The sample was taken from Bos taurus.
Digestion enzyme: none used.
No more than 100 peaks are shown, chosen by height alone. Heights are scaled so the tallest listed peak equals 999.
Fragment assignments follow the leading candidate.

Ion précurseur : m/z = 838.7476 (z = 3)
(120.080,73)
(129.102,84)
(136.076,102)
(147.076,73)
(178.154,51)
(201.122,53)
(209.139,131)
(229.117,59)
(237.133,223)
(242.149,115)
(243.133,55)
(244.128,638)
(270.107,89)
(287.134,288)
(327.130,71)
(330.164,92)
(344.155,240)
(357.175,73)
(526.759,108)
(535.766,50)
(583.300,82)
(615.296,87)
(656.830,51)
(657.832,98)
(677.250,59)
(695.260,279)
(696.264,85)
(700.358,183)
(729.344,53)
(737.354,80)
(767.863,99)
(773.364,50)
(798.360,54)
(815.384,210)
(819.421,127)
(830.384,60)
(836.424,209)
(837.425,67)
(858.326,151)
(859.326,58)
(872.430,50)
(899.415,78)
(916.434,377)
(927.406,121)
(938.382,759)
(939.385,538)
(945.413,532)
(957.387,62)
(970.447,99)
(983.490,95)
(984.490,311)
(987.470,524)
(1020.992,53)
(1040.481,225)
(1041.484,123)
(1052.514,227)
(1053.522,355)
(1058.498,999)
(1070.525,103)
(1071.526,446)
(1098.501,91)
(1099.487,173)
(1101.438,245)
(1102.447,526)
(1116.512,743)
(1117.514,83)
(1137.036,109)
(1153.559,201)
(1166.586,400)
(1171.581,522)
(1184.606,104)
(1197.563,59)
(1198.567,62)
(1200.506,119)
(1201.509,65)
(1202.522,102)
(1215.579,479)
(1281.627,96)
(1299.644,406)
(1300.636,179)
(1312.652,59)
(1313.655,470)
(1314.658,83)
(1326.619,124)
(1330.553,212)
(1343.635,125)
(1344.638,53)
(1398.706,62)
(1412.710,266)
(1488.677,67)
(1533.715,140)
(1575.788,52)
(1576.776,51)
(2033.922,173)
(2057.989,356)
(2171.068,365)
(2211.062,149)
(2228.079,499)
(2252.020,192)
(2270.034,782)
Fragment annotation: 287.134 y(3), 344.155 y(4), 700.358 y(7), 815.384 y(8), 916.434 y(9), 987.470 y(10), 1116.512 y(11), 1215.579 y(12), 1343.635 y(13), 1071.526 y(20)²⁺, 615.296 b(5), 729.344 b(6), 945.413 b(8), 1058.498 b(9), 1171.581 b(10), 1299.644 b(11), 1398.706 b(12), 2057.989 b(18), 2171.068 b(19), 2228.079 b(20), 270.107 y(3)-NH3, 327.130 y(4)-NH3, 899.415 y(9)-NH3, 970.447 y(10)-NH3, 1098.501 y(11)-H2O, 1099.487 y(11)-NH3, 1197.563 y(12)-H2O, 1326.619 y(13)-NH3, 798.360 b(7)-H2O, 927.406 b(8)-H2O, 1040.481 b(9)-H2O, 1153.559 b(10)-H2O, 1281.627 b(11)-H2O, 2211.062 b(20)-NH3, 201.122 VE-CO internal, 229.117 VE internal, 242.149 IQ internal, 243.133 EI internal, 330.164 SEI internal, 357.175 EIN internal, 1041.484 b(9)-H2O 13C, 1117.514 y(11) 13C, 1198.567 y(12)-H2O 13C, 1300.636 b(11) 13C, 1344.638 y(13) 13C
ID: EDKEINSEIIQVEATDKDLGPNG (firm)
Modifications: none
Formula: C105H172N28O43
Precursor mass error: +3.0 ppm
Share of listed intensity explained: 51%
Bonds covered: 15 of 22
From protein: FAT atypical cadherin 1 (FAT1, A0A3Q1M5W5)
Position in protein: 833-855
Measured neutral mass: 2513.221 Da
Order not fixed by the main ion series: E1-K3, E4-I5, S7-E8, K17-D18, P21-G23
Likely co-fragmented peptide: HVPQTSSVFSIEVYPEDHSEPQ, 3+, precursor 838.06. Ions: 147.076 y(1), 237.133 b(2), 244.128 y(2), 737.354 b(7), 836.424 b(8), 938.382 y(8), 983.490 b(9), 1070.525 b(10), 1101.438 y(9), 1200.506 y(10), 1312.652 b(12)